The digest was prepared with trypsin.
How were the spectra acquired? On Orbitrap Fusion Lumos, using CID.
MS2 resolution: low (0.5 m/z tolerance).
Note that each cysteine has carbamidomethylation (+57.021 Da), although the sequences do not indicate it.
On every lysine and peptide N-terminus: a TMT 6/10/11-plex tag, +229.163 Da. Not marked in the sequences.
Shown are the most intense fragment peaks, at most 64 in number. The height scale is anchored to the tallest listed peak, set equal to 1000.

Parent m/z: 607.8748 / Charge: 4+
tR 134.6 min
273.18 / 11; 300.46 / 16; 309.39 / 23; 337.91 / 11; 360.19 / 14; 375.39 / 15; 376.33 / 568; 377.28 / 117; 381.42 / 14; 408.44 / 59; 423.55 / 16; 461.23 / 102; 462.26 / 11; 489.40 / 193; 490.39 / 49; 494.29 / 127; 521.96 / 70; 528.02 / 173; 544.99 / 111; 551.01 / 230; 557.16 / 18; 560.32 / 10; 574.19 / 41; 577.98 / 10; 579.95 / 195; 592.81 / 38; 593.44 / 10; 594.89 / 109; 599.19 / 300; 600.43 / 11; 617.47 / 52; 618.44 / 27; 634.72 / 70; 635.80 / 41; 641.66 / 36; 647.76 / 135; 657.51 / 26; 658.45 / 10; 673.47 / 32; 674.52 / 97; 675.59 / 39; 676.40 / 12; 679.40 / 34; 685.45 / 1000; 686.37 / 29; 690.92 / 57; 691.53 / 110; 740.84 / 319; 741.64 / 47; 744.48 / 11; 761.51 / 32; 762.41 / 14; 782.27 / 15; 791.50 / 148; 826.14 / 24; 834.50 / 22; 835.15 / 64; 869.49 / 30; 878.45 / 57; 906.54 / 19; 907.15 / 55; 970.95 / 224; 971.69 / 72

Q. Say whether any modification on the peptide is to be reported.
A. No reportable modification.

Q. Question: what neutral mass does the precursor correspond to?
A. A neutral mass of 2427.470 Da follows from (m/z − 1.00728) × 4.

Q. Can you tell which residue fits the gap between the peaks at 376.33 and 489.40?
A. Gap: 113.07 | Match: leucine or isoleucine (L/I) | Residue mass: 113.08

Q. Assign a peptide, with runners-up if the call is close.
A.
1) DLKPQNILVTSSGQIK (99%)

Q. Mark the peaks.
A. 376.33 [y1]; 740.84 [b9++]; 970.95 [b14++]; 489.40 [y2]; 377.28 [y1 M+1]; 674.52 [y4]; 408.44 [b3++]; 690.92 [b8++]; 617.47 [y3]; 490.39 [y2 M+1]; 675.59 [y4 M+1]; 761.51 [y5]; 618.44 [y3 M+1]; 657.51 [y4-NH3]; 309.39 [y3++]; 834.50 [b11++]; 762.41 [y5 M+1]; 658.45 [y4-NH3 M+1]